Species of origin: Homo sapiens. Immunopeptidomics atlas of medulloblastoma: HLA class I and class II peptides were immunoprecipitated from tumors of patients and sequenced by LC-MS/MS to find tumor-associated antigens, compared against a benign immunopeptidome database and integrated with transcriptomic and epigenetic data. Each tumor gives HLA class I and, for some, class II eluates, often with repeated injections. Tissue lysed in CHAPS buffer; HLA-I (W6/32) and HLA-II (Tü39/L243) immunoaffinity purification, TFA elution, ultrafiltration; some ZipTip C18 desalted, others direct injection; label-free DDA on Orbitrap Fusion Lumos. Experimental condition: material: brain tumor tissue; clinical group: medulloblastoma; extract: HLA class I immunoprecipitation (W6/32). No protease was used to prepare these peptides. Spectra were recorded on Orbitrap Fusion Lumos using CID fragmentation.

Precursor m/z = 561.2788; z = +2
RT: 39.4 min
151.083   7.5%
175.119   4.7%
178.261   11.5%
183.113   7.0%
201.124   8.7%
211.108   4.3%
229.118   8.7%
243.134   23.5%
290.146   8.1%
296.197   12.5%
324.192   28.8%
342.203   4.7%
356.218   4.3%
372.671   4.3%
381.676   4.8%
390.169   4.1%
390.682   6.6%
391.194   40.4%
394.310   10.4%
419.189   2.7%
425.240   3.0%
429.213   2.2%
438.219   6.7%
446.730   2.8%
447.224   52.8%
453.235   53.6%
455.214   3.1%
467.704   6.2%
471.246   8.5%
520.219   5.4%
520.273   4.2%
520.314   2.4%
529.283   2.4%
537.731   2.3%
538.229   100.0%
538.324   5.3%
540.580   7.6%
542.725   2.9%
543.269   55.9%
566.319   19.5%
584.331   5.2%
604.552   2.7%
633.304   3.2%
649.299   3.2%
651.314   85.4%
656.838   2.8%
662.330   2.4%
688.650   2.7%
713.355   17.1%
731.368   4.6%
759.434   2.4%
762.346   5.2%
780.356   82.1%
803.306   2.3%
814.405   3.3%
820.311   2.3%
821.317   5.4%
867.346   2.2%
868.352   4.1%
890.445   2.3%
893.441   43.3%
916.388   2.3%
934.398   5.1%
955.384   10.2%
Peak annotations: 175.12: y1, 201.12: a2, 211.11: b2-H2O, 229.12: b2, 243.13: IE internal, 290.15: y2, 324.19: b3-H2O, 342.20: b3, 356.22: IEI internal, 381.68: y6-H2O++, 390.17: EIM[+15.9949] internal, 390.68: y6++, 391.19: y3, 438.22: y7-H2O++, 447.22: y7++, 453.24: b4-H2O, 471.25: b4, 520.22: y4-H2O, 529.28: parent-CH4SO++, 538.23: y4, 566.32: b5-H2O, 584.33: b5, 633.30: y5-H2O, 651.31: y5, 713.36: b6-H2O, 731.37: b6, 762.35: y6-H2O, 780.36: y6, 814.41: b7-H2O, 893.44: y7
Putative IDs:
  EVIEIM[+15.9949]TDR (0.99)
Modified residues: oxidation on M6
Molecular formula: C46H80N12O18S
Error: -0.3 ppm
Share of listed intensity explained: 76%
Backbone bonds with an ion: 7 of 8
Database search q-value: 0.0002